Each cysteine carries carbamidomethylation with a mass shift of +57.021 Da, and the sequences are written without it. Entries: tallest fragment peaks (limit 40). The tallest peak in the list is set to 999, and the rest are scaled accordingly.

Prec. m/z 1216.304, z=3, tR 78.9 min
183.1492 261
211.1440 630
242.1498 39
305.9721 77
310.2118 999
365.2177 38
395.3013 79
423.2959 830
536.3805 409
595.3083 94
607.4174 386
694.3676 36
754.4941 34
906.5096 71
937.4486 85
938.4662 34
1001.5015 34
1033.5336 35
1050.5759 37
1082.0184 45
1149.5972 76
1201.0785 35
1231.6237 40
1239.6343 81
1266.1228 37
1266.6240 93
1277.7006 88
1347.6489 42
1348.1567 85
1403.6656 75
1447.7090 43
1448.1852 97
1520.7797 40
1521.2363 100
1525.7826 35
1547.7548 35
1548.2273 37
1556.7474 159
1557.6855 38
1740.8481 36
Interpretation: (+26)-ALVLIAFAQYLQQCPFEDHVKLVNEVTEFAK
Confidence in the match: 0.90
Modified residues: an acetaldehyde adduct on the N-terminus; Explained intensity: 81%; Observed mass: 3645.890 Da; Order not fixed by the main ion series: A1-L2, A8-Q9, L11-C14, P15-V20, L22-V23, N24-E25, T27-E28, F29-K31
Fragment ions: 365.22 [y_3], 595.31 [y_5], 694.37 [y_6], 937.45 [y_8], 1149.60 [y_10], 1277.70 [y_11], 1001.50 [y_17^2+], 1266.12 [y_21^2+], 1347.65 [y_22^2+], 211.14 [b_2], 310.21 [b_3], 423.30 [b_4], 536.38 [b_5], 607.42 [b_6], 754.49 [b_7], 1740.85 [y_15-NH3], 1201.08 [y_20-NH3^2+], 1547.75 [y_26-NH3^2+], 183.15 [a_2], 395.30 [a_4], 242.15 [internal LQ], 1266.62 [y_21^2+ 13C], 1348.16 [y_22^2+ 13C]

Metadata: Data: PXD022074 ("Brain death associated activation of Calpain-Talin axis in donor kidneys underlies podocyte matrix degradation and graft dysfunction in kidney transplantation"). Sample organism: Homo sapiens. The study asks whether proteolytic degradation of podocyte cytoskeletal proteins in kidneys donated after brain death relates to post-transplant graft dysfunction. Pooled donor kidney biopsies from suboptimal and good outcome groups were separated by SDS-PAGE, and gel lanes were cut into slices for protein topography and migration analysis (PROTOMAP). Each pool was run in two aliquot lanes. Sample details: run type: fraction series; material: kidney cortex biopsy, pooled; fraction: gel slice 11. The digest was prepared with trypsin. MS instrument: Q Exactive HF.